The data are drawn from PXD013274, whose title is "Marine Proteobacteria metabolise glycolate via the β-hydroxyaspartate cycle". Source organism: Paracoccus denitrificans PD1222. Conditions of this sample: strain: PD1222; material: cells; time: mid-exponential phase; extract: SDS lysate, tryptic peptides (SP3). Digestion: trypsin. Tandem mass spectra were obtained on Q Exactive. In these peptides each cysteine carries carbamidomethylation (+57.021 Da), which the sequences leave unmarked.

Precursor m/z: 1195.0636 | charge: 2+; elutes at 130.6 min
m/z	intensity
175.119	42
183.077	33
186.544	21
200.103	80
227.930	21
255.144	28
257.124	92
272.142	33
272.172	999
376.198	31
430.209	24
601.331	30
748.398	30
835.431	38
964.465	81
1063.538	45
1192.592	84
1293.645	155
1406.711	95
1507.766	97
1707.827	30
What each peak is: y2 272.172 | y11 1293.645 | y13 1507.766 | y12 1406.711 | b3 257.124 | y10 1192.592 | y8 964.465 | b2 200.103 | y9 1063.538 | y1 175.119 | y7 835.431 | b2-NH3 183.077 | y15 1707.827 | y6 748.398 | y5 601.331 | y2-NH3 255.144
Call: AQGFYDEATLTEVESFLTDPR
Assignment confidence: 0.99
Runners-up: n/a
Modified residues: none | Precursor error: +0.2 ppm | Backbone bonds with an ion: 14 of 20 | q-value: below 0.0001 | From protein: Orotate phosphoribosyltransferase (pyrE, A1BAI8) | Location: 196-216 | Species: Paracoccus denitrificans | Neutral mass: 2388.113 Da